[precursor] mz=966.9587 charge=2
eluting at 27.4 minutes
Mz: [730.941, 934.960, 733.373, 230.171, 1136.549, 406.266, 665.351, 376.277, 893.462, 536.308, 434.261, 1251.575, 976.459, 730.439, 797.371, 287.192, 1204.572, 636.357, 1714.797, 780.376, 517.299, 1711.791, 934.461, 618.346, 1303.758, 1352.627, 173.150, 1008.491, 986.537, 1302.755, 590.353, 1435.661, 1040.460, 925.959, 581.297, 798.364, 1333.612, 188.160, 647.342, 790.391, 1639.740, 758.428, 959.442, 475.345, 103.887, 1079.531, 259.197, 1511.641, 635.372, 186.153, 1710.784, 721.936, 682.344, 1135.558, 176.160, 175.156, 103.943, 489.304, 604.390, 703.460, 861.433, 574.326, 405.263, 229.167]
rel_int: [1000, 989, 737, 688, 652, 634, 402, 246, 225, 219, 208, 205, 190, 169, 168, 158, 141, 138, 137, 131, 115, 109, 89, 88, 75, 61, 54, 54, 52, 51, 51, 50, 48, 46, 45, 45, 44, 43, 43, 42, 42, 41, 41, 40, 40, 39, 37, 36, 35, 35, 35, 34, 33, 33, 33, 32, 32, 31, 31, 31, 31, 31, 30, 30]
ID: (tmt)-GFM(ox)TN(deam)GADIDEC(cam)K(tmt)
Posterior probability: 0.99
Next best: none in contention
Modified residues: a TMT 6/10/11-plex tag on the N-terminus, oxidation on M3, deamidation on N5, carbamidomethylation on C12 and a TMT 6/10/11-plex tag on K13
Error: +0.9 ppm
Backbone bonds with an ion: 12 of 12
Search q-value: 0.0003
Measured neutral mass: 1931.903 Da
Fragment assignments:
tag ion: 230.171
a1: 259.197
b1: 287.192
y1: 376.277
a2: 406.266
b2: 434.261
b3-CH4SO: 517.299
y2: 536.308
b3: 581.297
b4-CH4SO: 618.346
y3-H2O: 647.342
y3: 665.351
b4: 682.344
b5-CH4SO: 733.373
y4: 780.376
b6-CH4SO: 790.391
b5: 797.371
b7-CH4SO: 861.433
y5: 893.462
precursor-CH4SO++: 934.960
b8-CH4SO: 976.459
y6: 1008.491
b8: 1040.460
y7: 1079.531
y8: 1136.549
b10-CH4SO: 1204.572
y9: 1251.575
b11-CH4SO: 1333.612
y10: 1352.627
y11-CH4SO: 1435.661

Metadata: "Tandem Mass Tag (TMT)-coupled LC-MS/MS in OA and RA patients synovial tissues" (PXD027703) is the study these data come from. The specimen is from Homo sapiens. Protein cleavage by trypsin. These are HCD spectra acquired on Q Exactive.